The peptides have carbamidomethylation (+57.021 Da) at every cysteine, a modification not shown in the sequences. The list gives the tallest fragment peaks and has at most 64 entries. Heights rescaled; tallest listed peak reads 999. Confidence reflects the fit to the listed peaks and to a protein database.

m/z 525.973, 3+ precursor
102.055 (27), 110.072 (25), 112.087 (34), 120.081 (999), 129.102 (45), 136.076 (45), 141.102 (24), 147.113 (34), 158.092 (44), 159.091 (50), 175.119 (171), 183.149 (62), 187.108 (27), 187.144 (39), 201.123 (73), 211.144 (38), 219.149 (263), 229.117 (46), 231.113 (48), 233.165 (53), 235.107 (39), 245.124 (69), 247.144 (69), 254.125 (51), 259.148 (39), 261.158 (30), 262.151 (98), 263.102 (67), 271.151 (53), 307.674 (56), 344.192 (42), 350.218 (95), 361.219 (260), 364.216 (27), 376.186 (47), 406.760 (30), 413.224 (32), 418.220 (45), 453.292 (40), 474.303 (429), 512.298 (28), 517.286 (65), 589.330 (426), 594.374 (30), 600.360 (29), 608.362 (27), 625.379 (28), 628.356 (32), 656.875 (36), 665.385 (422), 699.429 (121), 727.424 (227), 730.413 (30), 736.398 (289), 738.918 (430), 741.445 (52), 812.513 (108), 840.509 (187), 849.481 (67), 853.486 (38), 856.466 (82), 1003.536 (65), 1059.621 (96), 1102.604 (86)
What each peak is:
175.119,y1+
262.151,y2+
361.219,y3+
474.303,y4+
589.330,y5+
736.398,y6+
849.481,y7+
1059.621,y9+
608.362,y10++
665.385,y11++
738.918,y12++
247.144,b2+
517.286,b4+
259.148,b4++
307.674,b5++
727.424,b6+
364.216,b6++
840.509,b7+
1102.604,b9+
158.092,y1-NH3+
245.124,y2-NH3+
344.192,y3-NH3+
656.875,y11-NH3++
730.413,y12-NH3++
219.149,a2+
699.429,a6+
812.513,a7+
183.149,internal PI-CO
187.108,internal VS
201.123,internal DI-CO
211.144,internal PI
229.117,internal DI
233.165,internal LF-CO
235.107,internal FD-CO
261.158,internal LF
263.102,internal FD
271.151,internal NR
376.186,internal LFD
418.220,internal FNR
112.087,imm R-NH3
120.081,imm F
Likeliest peptide: VFNRPILFDIVSR, almost certain, 99%
Theoretical neutral mass: 1574.8933 Da
Matched intensity: 86%
Bonds covered: 12 of 12
Precursor neutral mass: 1574.897 Da

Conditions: Species in the dataset: Homo sapiens and Mus musculus. Sample conditions: strain: 4T1 (breast cancer cell line); material: exosomes from cell culture supernatant; extract: sequential ultracentrifugation, tryptic digest. The protease here was trypsin. The fragments were produced by HCD.